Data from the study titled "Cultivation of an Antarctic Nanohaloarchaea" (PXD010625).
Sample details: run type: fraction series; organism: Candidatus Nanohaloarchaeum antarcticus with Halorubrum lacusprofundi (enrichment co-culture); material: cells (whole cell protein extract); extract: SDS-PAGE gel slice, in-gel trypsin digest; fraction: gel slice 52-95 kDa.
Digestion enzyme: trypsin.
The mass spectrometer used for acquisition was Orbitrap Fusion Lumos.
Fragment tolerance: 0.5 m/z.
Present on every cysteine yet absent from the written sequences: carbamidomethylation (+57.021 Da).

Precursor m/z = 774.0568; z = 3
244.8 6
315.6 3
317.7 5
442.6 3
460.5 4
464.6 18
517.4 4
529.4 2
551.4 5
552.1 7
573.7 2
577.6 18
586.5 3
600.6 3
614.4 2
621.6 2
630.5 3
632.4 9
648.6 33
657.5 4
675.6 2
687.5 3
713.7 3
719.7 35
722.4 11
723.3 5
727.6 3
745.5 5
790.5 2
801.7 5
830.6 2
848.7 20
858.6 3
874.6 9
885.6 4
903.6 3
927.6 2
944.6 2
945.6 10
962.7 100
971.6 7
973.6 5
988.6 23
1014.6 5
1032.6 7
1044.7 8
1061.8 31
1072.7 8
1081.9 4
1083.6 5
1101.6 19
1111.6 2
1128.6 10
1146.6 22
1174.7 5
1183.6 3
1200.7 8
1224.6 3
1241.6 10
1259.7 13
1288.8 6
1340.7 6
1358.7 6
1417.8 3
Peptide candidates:
1) GTPGFSGADLENLVNEAALFAAR (firm)
Elemental formula: C102H158N28O34
Calculated mass: 2319.1495 Da
Precursor mass error: -0.4 ppm
Observed mass: 2319.149 Da
Stretches of unproven order: G1-T2, P3-F5, S6-A8, F20-R23
Ion assignments: b5 = 460.5, y4 = 464.6, b6-18 = 529.4, y5 = 577.6, b7-18 = 586.5, y6 = 648.6, b8-18 = 657.5, b8 = 675.6, y7 = 719.7, b9 = 790.5, b16^2 = 801.7, y8-18 = 830.6, y8 = 848.7, b10-18 = 885.6, b10 = 903.6, y9-18 = 944.6, y9-17 = 945.6, y9 = 962.7, b11-18 = 1014.6, b11 = 1032.6, y10-17 = 1044.7, y10 = 1061.8, y21^2 = 1081.9, b12-18 = 1128.6, b12 = 1146.6, y11 = 1174.7, b13-18 = 1241.6, b13 = 1259.7, y12 = 1288.8, b14 = 1358.7, y13 = 1417.8